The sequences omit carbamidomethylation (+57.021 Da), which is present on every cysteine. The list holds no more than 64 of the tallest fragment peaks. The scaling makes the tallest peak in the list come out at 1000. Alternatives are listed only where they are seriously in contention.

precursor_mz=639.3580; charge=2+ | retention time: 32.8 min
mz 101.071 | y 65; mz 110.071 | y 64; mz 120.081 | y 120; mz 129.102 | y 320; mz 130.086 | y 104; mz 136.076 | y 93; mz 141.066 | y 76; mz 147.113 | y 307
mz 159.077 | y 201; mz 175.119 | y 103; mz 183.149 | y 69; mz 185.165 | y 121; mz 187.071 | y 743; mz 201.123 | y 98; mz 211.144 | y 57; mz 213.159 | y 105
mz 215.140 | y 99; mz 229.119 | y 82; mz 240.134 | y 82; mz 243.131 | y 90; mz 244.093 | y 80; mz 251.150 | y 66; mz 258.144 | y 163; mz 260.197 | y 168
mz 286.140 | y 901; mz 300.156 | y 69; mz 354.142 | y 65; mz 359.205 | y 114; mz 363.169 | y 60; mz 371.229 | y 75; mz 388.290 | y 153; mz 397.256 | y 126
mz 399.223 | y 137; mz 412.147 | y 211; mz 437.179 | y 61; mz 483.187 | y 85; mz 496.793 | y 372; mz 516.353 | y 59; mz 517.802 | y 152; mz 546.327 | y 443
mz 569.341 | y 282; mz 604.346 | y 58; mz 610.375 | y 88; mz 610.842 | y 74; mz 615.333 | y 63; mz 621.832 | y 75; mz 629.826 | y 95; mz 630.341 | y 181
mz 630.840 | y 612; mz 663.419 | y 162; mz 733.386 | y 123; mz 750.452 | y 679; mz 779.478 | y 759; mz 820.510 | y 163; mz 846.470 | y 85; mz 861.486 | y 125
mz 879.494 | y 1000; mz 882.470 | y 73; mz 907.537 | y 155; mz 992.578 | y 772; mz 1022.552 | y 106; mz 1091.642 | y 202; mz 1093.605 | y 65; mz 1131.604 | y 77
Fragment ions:
- 879.494: y_7
- 286.140: b_3
- 992.578: y_8
- 187.071: b_2
- 750.452: y_6
- 630.840: precursor-17^2
- 546.327: y_9^2
- 496.793: y_8^2
- 129.102: y_1-18
- 147.113: y_1
- 1091.642: y_9
- 159.077: a_2
- 260.197: y_2
- 258.144: a_3
- 663.419: y_5
- 388.290: y_3
- 399.223: b_4
- 861.486: y_7-18
- 185.165: internal VL-28
- 120.081: imm(F)
- 213.159: internal VL
- 130.086: y_1-17
- 215.140: internal LE-28
- 201.123: internal EV-28
- 243.131: internal LE
- 229.119: internal EV
- 1131.604: b_10
- 371.229: a_4
- 610.842: y_10^2
- 101.071: imm(Q)
- 363.169: internal SFQ
- 516.353: y_4
Interpretation: GEVLESFQKLK - 99%
Elemental formula: C58H96N14O18
Calculated monoisotopic mass: 1276.7027 Da
Precursor mass error: -1.0 ppm
Matched intensity: 69%
Neutral mass: 1276.701 Da
Residues the ladder does not order: none

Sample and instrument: Synthetic tryptic peptide pools, 1 h LC gradient, Orbitrap Fusion Lumos, DDA with HCD, ion trap CID, ETD fragmentation methods. Conditions of this sample: run type: standard; material: synthetic tryptic peptide pool. Fragmentation type: HCD. Origin: chemical peptide synthesis.